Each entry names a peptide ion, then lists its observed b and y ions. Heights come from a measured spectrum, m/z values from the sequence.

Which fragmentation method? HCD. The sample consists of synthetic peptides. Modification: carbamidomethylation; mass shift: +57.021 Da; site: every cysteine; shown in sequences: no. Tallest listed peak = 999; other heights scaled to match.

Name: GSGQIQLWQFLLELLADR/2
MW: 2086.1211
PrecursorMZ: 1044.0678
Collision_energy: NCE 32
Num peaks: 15
175.12 354 y(1)
290.15 80 y(2)
330.14 213 b(4)
361.18 108 y(3)
443.22 203 b(5)
474.27 98 y(4)
587.35 222 y(5)
716.39 219 y(6)
829.48 241 y(7)
942.56 266 y(8)
1089.63 459 y(9)
1217.69 561 y(10)
1403.77 999 y(11)
1516.85 434 y(12)
1644.91 367 y(13)

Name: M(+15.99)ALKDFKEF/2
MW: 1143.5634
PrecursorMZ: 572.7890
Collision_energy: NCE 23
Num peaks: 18
166.09 99 y(1)
219.08 102 b(2)
295.13 117 y(2)
332.16 94 b(3)
423.22 42 y(3)
425.73 103 b(7)²⁺
460.26 16 b(4)
463.75 15 y(7)²⁺
490.25 999 b(8)²⁺
570.29 189 y(4)
575.29 295 b(5)
685.32 72 y(5)
722.35 89 b(6)
813.41 117 y(6)
850.45 308 b(7)
926.50 81 y(7)
979.49 38 b(8)
997.54 23 y(8)

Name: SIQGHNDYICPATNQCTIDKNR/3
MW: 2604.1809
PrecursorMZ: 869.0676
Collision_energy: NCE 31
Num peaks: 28
175.12 296 y(1)
201.12 177 b(2)
289.16 234 y(2)
417.26 792 y(3)
517.76 144 y(8)²⁺
523.26 303 b(5)
532.28 363 y(4)
574.78 262 y(9)²⁺
594.76 133 b(10)²⁺
625.30 327 y(10)²⁺
637.31 126 b(6)
645.37 200 y(5)
709.35 981 y(12)²⁺
746.42 503 y(6)
752.33 328 b(7)
789.36 742 y(13)²⁺
906.45 648 y(7)
915.40 862 b(8)
1028.48 999 b(9)
1034.50 384 y(8)
1041.97 203 y(17)²⁺
1139.01 423 y(19)²⁺
1148.55 617 y(9)
1188.51 742 b(10)
1249.60 503 y(10)
1320.63 156 y(11)
1356.60 259 b(12)
1417.69 659 y(12)

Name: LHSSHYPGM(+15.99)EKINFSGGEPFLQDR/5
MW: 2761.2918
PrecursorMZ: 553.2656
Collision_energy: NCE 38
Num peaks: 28
175.12 470 y(1)
251.15 510 b(2)
266.15 48 y(4)²⁺
281.64 37 b(5)²⁺
290.15 129 y(2)
338.18 64 b(3)
363.17 57 b(6)²⁺
388.21 194 y(6)²⁺
418.20 726 y(3)
425.21 29 b(4)
440.21 39 b(8)²⁺
504.24 14 b(13)³⁺
513.73 31 b(9)²⁺
531.29 999 y(4)
553.26 107 b(14)³⁺
553.27 107 y(10)²⁺
562.27 190 b(5)
578.25 43 b(10)²⁺
642.30 20 b(11)²⁺
663.30 71 b(18)³⁺
678.36 420 y(5)
698.84 23 b(12)²⁺
725.34 207 b(6)
734.35 108 y(19)³⁺
775.41 162 y(6)
829.39 35 b(14)²⁺
879.41 20 b(8)
1155.49 26 b(10)

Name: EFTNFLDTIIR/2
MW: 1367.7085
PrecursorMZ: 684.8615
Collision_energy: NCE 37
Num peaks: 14
175.12 447 y(1)
277.12 211 b(2)
288.20 204 y(2)
378.17 38 b(3)
401.29 142 y(3)
492.21 15 b(4)
502.33 999 y(4)
617.36 990 y(5)
639.28 30 b(5)
730.45 968 y(6)
877.51 646 y(7)
991.56 414 y(8)
1092.60 474 y(9)
1239.67 7 y(10)